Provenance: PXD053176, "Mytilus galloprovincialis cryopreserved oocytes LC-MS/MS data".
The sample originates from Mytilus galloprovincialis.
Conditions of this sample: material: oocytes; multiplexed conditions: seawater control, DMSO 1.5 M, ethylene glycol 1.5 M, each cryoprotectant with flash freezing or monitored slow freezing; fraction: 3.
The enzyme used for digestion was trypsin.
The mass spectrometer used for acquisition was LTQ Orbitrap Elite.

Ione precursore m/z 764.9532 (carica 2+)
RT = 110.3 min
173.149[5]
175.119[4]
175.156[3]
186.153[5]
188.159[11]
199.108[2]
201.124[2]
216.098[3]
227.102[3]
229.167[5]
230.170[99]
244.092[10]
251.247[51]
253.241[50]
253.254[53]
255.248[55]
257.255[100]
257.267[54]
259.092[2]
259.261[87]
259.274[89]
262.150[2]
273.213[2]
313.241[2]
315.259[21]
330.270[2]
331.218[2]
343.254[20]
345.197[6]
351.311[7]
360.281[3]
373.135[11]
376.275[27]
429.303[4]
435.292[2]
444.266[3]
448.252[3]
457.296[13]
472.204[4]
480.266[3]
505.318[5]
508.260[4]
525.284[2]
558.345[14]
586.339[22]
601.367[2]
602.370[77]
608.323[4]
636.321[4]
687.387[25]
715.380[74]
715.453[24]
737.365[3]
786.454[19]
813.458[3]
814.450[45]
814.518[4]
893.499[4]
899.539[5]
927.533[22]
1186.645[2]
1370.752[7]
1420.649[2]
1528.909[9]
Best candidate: (tmt)-LNEEVLPEK(tmt) (high)
Mods: a TMT 6/10/11-plex tag on the N-terminus and a TMT 6/10/11-plex tag on K9; Chemical formula: C63[13C]8H119N13[15N]2O21; Monoisotopic mass: 1527.8914 Da; Explained intensity: 44%; Bonds covered: 8 of 8; Protein's organism: Mytilus galloprovincialis; Neutral mass: 1527.892 Da; Residues whose order the peaks leave open: none
Labelled peaks:
376.28 y1
505.32 y2
602.37 y3
715.45 y4
814.52 y5
1186.65 y8
343.25 b1
457.30 b2
586.34 b3
715.38 b4
814.45 b5
927.53 b6
315.26 a1
429.30 a2
558.35 a3
687.39 a4
786.45 a5
899.54 a6
373.14 internal NEE
472.20 internal NEEV
230.17 whole tag